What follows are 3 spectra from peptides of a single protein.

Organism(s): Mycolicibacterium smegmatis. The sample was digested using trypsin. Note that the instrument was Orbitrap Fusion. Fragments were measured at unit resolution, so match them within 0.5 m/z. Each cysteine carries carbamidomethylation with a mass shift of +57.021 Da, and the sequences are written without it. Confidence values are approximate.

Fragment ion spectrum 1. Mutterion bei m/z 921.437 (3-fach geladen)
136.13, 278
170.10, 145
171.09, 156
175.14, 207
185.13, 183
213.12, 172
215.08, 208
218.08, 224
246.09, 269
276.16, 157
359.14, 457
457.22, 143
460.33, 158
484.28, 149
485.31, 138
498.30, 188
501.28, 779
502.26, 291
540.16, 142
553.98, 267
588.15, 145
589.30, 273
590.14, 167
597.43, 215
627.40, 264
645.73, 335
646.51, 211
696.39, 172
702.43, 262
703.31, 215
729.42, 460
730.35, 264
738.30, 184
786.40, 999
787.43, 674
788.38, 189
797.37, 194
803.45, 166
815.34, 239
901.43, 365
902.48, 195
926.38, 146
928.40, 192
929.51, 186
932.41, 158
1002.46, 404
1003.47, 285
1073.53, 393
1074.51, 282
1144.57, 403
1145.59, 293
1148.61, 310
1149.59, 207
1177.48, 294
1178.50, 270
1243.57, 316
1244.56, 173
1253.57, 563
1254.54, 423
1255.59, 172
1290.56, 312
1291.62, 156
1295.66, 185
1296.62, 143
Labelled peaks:
175.14,y1+
498.30,y3+
597.43,y4+
696.39,y5+
797.37,y6+
926.38,y7+
1253.57,y10+
627.40,y10++
815.34,b7+
928.40,b8+
1148.61,b10+
1295.66,b11+
1073.53,b9-H2O+
136.13,imm(Y)
1074.51,b9-H2O+ isotope
1149.59,b10+ isotope
1254.54,y10+ isotope
1296.62,b11+ isotope
Best match: SRAELEELYGFLTPDDETVVYCR [99%]

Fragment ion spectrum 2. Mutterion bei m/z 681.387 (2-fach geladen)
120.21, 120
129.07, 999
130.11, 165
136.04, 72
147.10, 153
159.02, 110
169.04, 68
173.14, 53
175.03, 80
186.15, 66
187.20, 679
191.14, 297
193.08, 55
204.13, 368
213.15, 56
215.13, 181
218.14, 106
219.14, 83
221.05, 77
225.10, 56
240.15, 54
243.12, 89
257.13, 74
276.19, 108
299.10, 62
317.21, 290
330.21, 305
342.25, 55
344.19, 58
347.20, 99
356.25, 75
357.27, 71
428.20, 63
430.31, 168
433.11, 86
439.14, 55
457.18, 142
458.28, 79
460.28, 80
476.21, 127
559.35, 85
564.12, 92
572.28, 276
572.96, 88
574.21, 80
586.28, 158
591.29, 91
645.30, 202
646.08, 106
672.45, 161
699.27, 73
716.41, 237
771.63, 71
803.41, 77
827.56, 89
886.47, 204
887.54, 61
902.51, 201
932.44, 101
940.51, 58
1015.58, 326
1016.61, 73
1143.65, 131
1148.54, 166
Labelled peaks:
147.10,y1+
204.13,y2+
317.21,y3+
430.31,y4+
559.35,y5+
672.45,y6+
771.63,y7+
886.47,y8+
1015.58,y9+
1143.65,y10+
572.28,y10++
219.14,b2+
347.20,b3+
476.21,b4+
591.29,b5+
803.41,b7+
932.44,b8+
129.07,y1-H2O+
186.15,y2-H2O+
187.20,y2-NH3+
330.21,b3-NH3+
574.21,b5-NH3+
191.14,a2+
120.21,imm(F)
887.54,y8+ isotope
1016.61,y9+ isotope
Best match: AFKEDVLEILGK [99%]

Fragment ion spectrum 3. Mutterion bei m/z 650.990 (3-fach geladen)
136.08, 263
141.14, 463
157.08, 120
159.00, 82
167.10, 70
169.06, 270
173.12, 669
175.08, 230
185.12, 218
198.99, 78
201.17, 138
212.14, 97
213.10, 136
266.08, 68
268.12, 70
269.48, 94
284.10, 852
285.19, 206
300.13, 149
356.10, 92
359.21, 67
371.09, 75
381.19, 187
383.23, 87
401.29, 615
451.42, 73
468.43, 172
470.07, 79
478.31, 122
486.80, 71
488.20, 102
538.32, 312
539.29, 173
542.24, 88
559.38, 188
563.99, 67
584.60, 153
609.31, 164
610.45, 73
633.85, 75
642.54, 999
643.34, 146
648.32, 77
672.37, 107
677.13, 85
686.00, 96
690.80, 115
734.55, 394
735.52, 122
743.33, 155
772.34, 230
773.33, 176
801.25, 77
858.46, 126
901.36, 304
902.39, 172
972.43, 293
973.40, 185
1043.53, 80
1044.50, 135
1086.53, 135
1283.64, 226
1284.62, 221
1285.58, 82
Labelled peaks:
175.08,y1+
401.29,y3+
538.32,y4+
609.31,y5+
772.34,y6+
901.36,y7+
451.42,y7++
972.43,y8+
486.80,y8++
1283.64,y11+
642.54,y11++
686.00,y12++
734.55,y13++
185.12,b4++
157.08,y1-H2O+
173.12,a2+
201.17,b2+ or y3++
383.23,y3-H2O+ or b8++
136.08,imm(Y)
610.45,y5+ isotope
902.39,y7+ isotope
973.40,y8+ isotope
1284.62,y11+ isotope
Best match: SLPADPSPTLAEYAHPER [99%]

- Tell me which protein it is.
  Sulfurtransferase (MSMEG_1809, A0QTE3).

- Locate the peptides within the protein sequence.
  SLPADPSPTLAEYAHPER (2-19), AFKEDVLEILGK (160-171), SRAELEELYGFLTPDDETVVYCR (224-246).

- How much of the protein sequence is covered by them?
  Coverage = 53/295 residues = 18%.